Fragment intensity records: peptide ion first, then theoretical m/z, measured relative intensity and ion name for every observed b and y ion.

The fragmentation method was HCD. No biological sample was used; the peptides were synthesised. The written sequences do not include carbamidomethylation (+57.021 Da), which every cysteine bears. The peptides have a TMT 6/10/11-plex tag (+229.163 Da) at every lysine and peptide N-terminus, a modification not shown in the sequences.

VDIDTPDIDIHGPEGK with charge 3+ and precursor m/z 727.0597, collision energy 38
(329.24 10)(b1+)  (330.20 4)(y4++)  (358.71 3)(y5++)  (376.28 8)(y1+)  (427.24 40)(y6++)
(433.30 31)(y2+)  (444.27 29)(b2+)  (483.78 6)(y7++)  (541.30 2)(y8++)  (557.35 10)(b3+)
(562.34 8)(y3+)  (597.84 2)(y9++)  (659.39 53)(y4+)  (672.38 48)(b4+)  (703.88 1)(y11++)
(716.41 100)(y5+)  (732.38 2)(b11++)  (754.40 1)(y12++)  (760.89 3)(b12++)  (773.42 37)(b5+)
(853.47 13)(y6+)  (966.56 2)(y7+)  (985.50 21)(b7+)  (1081.58 1)(y8+)  (1098.59 2)(b8+)
(1213.61 30)(b9+)  (1326.70 6)(b10+)

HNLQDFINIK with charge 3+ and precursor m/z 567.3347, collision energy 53
(184.12 15)(b1++)  (241.14 64)(b2++)  (297.68 19)(b3++)  (361.71 5)(b4++)  (367.23 100)(b1+)
(376.28 71)(y1+)  (419.22 6)(b5++)  (481.27 89)(b2+)  (489.36 17)(y2+)  (594.36 20)(b3+)
(603.40 14)(y3+)  (716.49 2)(y4+)  (722.41 4)(b4+)  (837.44 13)(b5+)

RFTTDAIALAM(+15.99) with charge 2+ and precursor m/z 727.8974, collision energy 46
(166.05 38)(y1+)  (237.09 18)(y2+)  (386.27 7)(b1+)  (425.73 100)(b5++)  (461.25 26)(b6++)
(517.80 11)(b7++)  (553.31 4)(b8++)  (735.44 4)(b4+)  (850.46 80)(b5+)  (921.50 31)(b6+)
(1034.58 8)(b7+)  (1105.62 5)(b8+)